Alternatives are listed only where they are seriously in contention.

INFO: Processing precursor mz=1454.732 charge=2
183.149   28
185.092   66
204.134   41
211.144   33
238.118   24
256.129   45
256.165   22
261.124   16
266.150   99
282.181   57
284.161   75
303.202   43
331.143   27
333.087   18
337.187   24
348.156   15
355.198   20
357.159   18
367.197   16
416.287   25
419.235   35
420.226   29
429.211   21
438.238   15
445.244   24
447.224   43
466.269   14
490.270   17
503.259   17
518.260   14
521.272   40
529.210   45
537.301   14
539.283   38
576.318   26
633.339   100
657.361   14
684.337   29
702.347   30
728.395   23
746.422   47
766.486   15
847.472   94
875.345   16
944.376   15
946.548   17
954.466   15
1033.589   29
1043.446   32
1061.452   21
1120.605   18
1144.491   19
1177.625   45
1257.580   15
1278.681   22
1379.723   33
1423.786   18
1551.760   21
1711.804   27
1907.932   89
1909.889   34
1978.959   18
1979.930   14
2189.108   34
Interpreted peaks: none made
Call: no reliable match

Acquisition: Enzyme: trypsin. Precursors were fragmented using HCD; instrument: Q Exactive.